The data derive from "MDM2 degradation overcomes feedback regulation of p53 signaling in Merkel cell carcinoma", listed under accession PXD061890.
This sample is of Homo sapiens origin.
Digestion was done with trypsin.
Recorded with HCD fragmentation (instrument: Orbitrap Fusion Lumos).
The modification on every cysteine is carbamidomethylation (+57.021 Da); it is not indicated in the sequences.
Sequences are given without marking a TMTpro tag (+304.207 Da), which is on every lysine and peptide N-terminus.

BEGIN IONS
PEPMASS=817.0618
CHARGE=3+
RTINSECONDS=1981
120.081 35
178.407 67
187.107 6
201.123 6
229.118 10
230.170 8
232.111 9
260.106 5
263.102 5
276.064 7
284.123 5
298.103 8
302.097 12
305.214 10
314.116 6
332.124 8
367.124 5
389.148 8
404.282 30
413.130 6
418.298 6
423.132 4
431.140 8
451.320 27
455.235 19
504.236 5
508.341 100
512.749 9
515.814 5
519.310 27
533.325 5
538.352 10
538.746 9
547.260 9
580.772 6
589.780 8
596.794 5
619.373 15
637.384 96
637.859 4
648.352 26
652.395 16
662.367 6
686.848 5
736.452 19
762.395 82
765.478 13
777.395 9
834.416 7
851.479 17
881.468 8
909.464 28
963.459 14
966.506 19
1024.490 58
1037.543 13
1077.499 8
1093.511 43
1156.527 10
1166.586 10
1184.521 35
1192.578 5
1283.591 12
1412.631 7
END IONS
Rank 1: VDENFDCVEADDVEGK
ID confidence: secure
Share of listed intensity explained: 69%; Protein's organism: Homo sapiens; Neutral mass: 2448.164 Da; Order taken from the database: none
Peak annotations:
| m/z | ion |
|---|---|
| 120.081 | Imm-F |
| 201.123 | VE-CO internal |
| 229.118 | VE internal |
| 232.111 | CV-CO internal |
| 260.106 | CV internal |
| 263.102 | FD internal |
| 276.064 | DC internal |
| 302.097 | ADD internal |
| 305.214 | tag ion |
| 389.148 | CVE internal |
| 404.282 | b1 |
| 423.132 | FDC internal |
| 431.140 | EADD internal |
| 451.320 | y1 |
| 508.341 | y2 |
| 519.310 | b2 |
| 619.373 | y3-H2O |
| 637.384 | y3 |
| 648.352 | b3 |
| 736.452 | y4 |
| 762.395 | b4 |
| 851.479 | y5 |
| 881.468 | a5 |
| 909.464 | b5 |
| 966.506 | y6 |
| 1024.490 | b6 |
| 1037.543 | y7 |
| 1156.527 | a7 |
| 1166.586 | y8 |
| 1184.521 | b7 |
| 1283.591 | b8 |
| 1412.631 | b9 |